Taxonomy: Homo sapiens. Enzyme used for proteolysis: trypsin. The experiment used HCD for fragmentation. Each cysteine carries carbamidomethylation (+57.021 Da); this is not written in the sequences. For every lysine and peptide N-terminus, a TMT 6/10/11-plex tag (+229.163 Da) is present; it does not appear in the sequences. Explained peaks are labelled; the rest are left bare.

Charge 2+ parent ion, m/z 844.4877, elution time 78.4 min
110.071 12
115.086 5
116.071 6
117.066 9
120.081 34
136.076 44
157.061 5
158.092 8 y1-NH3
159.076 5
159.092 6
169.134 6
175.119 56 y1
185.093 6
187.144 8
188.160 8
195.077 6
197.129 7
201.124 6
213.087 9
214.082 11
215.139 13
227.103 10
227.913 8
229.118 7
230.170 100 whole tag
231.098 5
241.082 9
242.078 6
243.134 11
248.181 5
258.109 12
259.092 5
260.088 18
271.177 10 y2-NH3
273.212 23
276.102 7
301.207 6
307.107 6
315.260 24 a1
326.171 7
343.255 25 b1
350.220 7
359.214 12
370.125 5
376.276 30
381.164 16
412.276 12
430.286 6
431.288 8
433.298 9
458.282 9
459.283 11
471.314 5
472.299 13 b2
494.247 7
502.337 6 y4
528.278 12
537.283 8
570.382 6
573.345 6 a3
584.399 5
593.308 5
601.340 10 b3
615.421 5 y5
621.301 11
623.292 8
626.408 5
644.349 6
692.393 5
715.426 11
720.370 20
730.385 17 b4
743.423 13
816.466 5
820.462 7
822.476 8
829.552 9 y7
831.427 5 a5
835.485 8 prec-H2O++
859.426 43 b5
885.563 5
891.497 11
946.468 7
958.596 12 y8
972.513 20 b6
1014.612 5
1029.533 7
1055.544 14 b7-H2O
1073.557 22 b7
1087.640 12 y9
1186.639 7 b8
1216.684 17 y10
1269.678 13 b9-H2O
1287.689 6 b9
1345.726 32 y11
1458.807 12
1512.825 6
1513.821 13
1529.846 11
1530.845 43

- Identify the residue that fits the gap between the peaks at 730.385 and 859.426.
  Observed 129.041, residue mass 129.043, matched to glutamate (E).

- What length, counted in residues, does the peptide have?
  Its length is 12 residues.

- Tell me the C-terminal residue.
  Residue: arginine (R).

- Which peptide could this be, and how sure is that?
  IEEEELTLTILR 0.99

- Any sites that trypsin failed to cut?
  No site was missed.

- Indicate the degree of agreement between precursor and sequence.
  The calculated m/z equals 844.4876; accordingly, the error equals +0.1 ppm.

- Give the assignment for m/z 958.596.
  At m/z 958.596: y8, corresponding to the last 8 residues (ELTLTILR), charge 1+.